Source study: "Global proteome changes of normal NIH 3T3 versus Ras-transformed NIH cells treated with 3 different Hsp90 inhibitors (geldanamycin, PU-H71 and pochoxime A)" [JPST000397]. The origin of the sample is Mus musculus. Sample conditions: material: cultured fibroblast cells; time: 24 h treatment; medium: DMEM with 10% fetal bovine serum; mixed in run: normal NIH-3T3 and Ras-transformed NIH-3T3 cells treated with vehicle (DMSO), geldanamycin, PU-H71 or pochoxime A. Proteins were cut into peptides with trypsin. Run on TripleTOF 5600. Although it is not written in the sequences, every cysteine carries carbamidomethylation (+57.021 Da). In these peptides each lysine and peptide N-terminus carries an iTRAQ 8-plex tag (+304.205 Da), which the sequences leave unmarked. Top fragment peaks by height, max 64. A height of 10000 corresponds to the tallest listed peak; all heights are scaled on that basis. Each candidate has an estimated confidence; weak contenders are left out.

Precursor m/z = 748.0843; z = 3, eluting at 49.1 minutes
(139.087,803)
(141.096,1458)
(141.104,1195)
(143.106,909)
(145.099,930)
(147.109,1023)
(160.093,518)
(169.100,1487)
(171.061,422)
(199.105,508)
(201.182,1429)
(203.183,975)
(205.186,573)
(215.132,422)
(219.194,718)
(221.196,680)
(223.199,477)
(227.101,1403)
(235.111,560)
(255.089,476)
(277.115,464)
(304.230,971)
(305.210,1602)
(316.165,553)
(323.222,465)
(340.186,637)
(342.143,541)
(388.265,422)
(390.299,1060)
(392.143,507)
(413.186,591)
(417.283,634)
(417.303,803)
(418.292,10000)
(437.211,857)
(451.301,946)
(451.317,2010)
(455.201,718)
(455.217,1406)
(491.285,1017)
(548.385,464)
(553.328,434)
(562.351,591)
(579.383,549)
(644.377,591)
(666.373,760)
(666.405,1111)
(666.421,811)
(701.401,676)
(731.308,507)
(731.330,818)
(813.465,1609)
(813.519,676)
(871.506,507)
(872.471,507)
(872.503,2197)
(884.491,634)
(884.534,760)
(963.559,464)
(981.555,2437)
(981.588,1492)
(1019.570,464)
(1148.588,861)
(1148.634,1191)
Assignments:
- 305.210: intact tag
- 316.165: int PAF
- 340.186: int PEL
- 390.299: a(1)
- 392.143: int DFE
- 418.292: b(1)
- 451.317: y(1)
- 491.285: y(6)(2+)
- 562.351: y(2)-NH3
- 579.383: y(2)
- 666.405: y(3)
- 813.465: y(4)
- 872.503: b(5)
- 963.559: y(6)-H2O
- 981.555: y(6)
- 1019.570: b(6)
- 1148.634: b(7)
Proposed peptides: {"IPELDFEIPAFSQK": 0.99}
Molecular formula: C91[13C]14H164N22[15N]2O29 | Precursor error: -8.7 ppm | Bond coverage: 9 of 13 | Source protein: Zinc finger protein ZPR1 (Zpr1, Q62384) | Residues: 127-140